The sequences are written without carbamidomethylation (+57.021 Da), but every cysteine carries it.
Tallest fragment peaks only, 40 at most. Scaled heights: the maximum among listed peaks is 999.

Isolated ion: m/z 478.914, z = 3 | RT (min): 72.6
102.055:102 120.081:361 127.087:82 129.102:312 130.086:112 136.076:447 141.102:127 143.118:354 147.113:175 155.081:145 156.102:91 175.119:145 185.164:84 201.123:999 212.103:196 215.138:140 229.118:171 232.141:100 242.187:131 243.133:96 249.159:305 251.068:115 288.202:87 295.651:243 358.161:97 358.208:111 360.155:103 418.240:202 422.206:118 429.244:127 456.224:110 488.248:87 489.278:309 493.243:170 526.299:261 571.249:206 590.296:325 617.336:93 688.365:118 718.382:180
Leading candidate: DIELVM(ox)TQAGVSR, probability 0.99
Elemental formula: C59H103N17O22S; Cleavages seen: 7 of 12; From protein: NAC-A/B domain-containing protein (D9Q98_000737, A0A9D4TYU6); Taxon: Chlorella vulgaris; Precursor neutral mass: 1433.720 Da
Ions assigned: y1+ at 175.12; y4+ at 418.24; y5+ at 489.28; y6+ at 617.34; y7+ at 718.38; b2+ at 229.12; b3+ at 358.16; a2+ at 201.12; imm(E) at 102.06
Further peaks fit a co-eluting peptide: IYPGGPFDPAGM(ox)AK (3+), giving y1+ at 147.11; y4+ at 422.21; b5+ at 488.25; y5+ at 493.24; y6+ at 590.30

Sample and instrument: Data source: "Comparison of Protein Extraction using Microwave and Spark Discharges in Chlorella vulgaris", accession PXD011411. Source organism: Chlorella vulgaris. Pellets bead-homogenised in TRIS/NaCl/TCEP buffer with CHAPS rinse; acetone precipitation, TCEP reduction, iodoacetamide alkylation, trypsin digestion, C18 stage-tip desalting; nano-LC reversed-phase C18 245 min gradient on Q Exactive, DDA Top10 HCD, label-free. Recorded for this sample: material: whole cells; treatment: spark discharge; extract: pellet; time: directly processed. The sample was digested using trypsin. MS/MS on Q Exactive, fragmentation by HCD.